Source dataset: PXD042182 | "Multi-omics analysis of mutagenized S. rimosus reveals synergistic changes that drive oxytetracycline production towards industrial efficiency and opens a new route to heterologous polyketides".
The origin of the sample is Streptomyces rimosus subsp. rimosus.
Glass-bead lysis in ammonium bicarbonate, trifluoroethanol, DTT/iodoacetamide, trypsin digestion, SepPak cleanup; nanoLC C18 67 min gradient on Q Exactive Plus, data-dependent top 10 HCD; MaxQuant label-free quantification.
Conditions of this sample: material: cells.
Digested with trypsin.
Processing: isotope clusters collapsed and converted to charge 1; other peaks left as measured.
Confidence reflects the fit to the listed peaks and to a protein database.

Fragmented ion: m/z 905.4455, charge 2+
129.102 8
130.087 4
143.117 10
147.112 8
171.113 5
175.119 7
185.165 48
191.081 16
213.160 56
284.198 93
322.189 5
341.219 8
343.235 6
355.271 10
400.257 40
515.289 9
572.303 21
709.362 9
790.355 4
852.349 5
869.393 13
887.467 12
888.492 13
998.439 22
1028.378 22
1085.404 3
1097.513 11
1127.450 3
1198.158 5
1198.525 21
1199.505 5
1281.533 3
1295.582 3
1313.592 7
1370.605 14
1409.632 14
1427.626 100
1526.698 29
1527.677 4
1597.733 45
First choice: VIAVGGDTVEC[Carbamidomethyl]HGN[Deamidated]GPVK, probability 0.99
Modifications: carbamidomethylation on C11 and deamidation on N14
Molecular formula: C76H124N22O27S
Monoisotopic mass: 1808.8727 Da
Share of listed intensity explained: 78%
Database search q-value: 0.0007
Protein match: Signal peptidase I (lepB1, A0ABY3YYB4)
Position in protein: 128-145
Residues the ladder does not order: V1-I2, D7-T8, P16-V17
Fragment assignments:
129.102 8 y1-H2O+
130.087 4 y1-NH3+
143.117 10 int(AV-CO)
147.112 8 y1+
171.113 5 int(AV)
175.119 7 ?
185.165 48 a2+
191.081 16 ?
213.160 56 b2+
284.198 93 b3+
322.189 5 ?
341.219 8 int(IAVG)
343.235 6 y3+
355.271 10 ?
400.257 40 y4+
515.289 9 y5+
572.303 21 y6+
709.362 9 y7+
790.355 4 ?
852.349 5 ?
869.393 13 y8+
887.467 12 ?
888.492 13 ?
998.439 22 y9+
1028.378 22 ?
1085.404 3 ?
1097.513 11 y10+
1127.450 3 ?
1198.158 5 ?
1198.525 21 ?
1199.505 5 ?
1281.533 3 ?
1295.582 3 ?
1313.592 7 y12+
1370.605 14 y13+
1409.632 14 ?
1427.626 100 y14+
1526.698 29 y15+
1527.677 4 ?
1597.733 45 y16+